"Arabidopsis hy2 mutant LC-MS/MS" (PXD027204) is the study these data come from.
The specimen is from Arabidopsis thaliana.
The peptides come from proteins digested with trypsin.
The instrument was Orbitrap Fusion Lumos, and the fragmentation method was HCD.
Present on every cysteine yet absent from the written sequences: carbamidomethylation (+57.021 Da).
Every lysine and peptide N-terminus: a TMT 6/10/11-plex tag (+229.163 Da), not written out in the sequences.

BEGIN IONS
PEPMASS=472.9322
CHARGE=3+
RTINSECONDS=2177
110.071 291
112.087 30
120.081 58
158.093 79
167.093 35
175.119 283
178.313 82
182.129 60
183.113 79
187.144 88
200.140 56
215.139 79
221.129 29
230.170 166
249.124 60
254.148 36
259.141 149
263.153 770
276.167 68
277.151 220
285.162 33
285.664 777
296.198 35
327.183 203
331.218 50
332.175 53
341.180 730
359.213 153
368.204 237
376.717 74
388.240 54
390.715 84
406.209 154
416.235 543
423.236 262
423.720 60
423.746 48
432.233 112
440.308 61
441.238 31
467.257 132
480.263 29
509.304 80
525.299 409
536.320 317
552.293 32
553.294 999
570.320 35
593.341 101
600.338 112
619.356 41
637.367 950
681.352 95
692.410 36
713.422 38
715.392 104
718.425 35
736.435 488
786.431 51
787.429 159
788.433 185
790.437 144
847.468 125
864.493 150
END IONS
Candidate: EGHQVTLFTR
Confidence: almost certain
Modified residues: only the fixed ones; Chemical formula: C60[13C]4H102N17[15N]O18; Error: +1.7 ppm; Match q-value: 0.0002
Ion assignments:
110.071 → imm H
112.087 → imm R-NH3
120.081 → imm F
158.093 → y1-NH3
175.119 → y1
187.144 → int(TL-CO)
215.139 → int(TL)
221.129 → int(FT-CO)
230.170 → intact tag
249.124 → int(FT)
259.141 → y2-NH3
276.167 → y2
277.151 → b3²⁺
331.218 → a1
332.175 → b4-H2O²⁺
341.180 → b4²⁺
359.213 → b1
388.240 → a2
390.715 → b5²⁺
406.209 → y3-NH3
416.235 → b2
423.236 → y3
423.746 → y7-H2O²⁺
432.233 → b6-H2O²⁺
441.238 → b6²⁺
467.257 → parent-NH3³⁺
525.299 → a3
536.320 → y4
553.294 → b3
619.356 → y5-H2O
637.367 → y5
681.352 → b4
718.425 → y6-H2O
736.435 → y6
847.468 → y7-NH3
864.493 → y7